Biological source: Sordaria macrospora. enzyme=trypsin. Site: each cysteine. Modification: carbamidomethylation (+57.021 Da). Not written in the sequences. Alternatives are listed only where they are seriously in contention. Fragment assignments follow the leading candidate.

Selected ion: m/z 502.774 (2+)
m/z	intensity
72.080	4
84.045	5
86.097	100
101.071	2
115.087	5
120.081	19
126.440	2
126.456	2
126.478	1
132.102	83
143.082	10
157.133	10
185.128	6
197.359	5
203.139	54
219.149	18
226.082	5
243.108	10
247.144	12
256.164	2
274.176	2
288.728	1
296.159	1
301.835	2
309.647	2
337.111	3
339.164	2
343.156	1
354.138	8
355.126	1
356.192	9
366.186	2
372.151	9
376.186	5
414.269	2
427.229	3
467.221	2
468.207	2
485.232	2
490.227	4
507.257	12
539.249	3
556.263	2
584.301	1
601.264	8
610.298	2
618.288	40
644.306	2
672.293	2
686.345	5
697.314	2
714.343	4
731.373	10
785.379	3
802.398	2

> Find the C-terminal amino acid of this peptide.
Leucine or isoleucine (L/I)

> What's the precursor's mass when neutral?
(m/z − 1.00728) × 2 = 1003.533 Da.

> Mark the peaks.
m/z 86.097: imm L/I
m/z 132.102: y1
m/z 203.139: y2
m/z 618.288: b5
m/z 120.081: imm F
m/z 219.149: a2
m/z 247.144: b2
m/z 731.373: b6
m/z 143.082: internal AA
m/z 243.108: internal NQ
m/z 372.151: internal ENQ
m/z 356.192: internal NQL
m/z 601.264: b5-NH3
m/z 354.138: internal ENQ-H2O
m/z 185.128: y2-H2O
m/z 115.087: internal AA-CO
m/z 84.045: imm E-H2O
m/z 376.186: b3
m/z 72.080: imm V
m/z 490.227: b4
m/z 714.343: b6-NH3
m/z 785.379: b7-NH3
m/z 427.229: internal NQLA
m/z 101.071: imm Q
m/z 485.232: internal ENQL
m/z 256.164: y3-H2O
m/z 274.176: y3

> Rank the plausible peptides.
{"FVENQLAAL": "almost certain"}

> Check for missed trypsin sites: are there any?
No missed sites.

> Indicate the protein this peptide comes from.
Triosephosphate isomerase (SMACR_02004, A0A8S8ZJU5), residues 142 to 150.

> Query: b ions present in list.
b2, b3, b4, b5 and b6.